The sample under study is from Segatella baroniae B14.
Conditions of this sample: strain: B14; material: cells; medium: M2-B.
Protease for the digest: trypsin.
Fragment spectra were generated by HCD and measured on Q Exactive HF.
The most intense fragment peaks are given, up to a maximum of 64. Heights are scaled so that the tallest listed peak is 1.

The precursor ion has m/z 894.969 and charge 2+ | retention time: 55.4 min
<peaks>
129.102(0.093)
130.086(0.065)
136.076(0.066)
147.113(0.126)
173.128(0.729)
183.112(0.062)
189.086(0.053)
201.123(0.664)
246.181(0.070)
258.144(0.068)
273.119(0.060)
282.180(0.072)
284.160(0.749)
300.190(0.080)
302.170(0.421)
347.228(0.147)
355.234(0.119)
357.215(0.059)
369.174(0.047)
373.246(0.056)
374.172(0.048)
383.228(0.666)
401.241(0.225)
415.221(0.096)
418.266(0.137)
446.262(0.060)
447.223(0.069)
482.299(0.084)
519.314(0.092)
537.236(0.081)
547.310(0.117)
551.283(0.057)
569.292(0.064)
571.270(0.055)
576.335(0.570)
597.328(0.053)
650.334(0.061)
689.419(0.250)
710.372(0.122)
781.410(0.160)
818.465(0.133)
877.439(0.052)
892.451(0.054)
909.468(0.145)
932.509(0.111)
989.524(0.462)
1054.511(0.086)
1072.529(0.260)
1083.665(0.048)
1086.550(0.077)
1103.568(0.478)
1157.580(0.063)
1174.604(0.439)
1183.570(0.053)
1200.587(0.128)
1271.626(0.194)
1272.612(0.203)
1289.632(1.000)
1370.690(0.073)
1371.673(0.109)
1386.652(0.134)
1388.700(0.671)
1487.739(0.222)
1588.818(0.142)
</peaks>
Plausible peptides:
1. TVTVVDANGNEIGTASIK, 0.99
PTMs: none
Monoisotopic mass: 1787.9265 Da
Matched intensity: 79%
Cleavages seen: 15 of 17
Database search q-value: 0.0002
Source protein: Putative lipoprotein (PBR_1964, D8DWD4)
Position in protein: 434-451
Organism: Segatella baroniae
Neutral mass: 1787.923 Da
Order not fixed by the main ion series: T1-V2, S16-I17
Ions assigned:
* 147.113 = y1
* 347.228 = y3
* 418.266 = y4
* 519.314 = y5
* 576.335 = y6
* 689.419 = y7
* 818.465 = y8
* 932.509 = y9
* 989.524 = y10
* 1103.568 = y11
* 1174.604 = y12
* 1289.632 = y13
* 1388.700 = y14
* 1588.818 = y16
* 201.123 = b2
* 302.170 = b3
* 401.241 = b4
* 1371.673 = b14
* 129.102 = y1-H2O
* 130.086 = y1-NH3
* 1086.550 = y11-NH3
* 1157.580 = y12-NH3
* 1271.626 = y13-H2O
* 1272.612 = y13-NH3
* 1370.690 = y14-H2O
* 183.112 = b2-H2O
* 284.160 = b3-H2O
* 383.228 = b4-H2O
* 482.299 = b5-H2O
* 597.328 = b6-H2O
* 173.128 = a2
* 373.246 = a4
* 282.180 = int. VTV-H2O
* 300.190 = int. VTV
* 415.221 = int. TVVD
Another precursor seems to contribute: STLTDAQYQAYTAEVK (2+), giving b2 189.086, y2 246.181, y4 446.262, y5 547.310, y6 710.372, y7 781.410, y8 909.468, y9 1072.529, y10 1200.587, y12 1386.652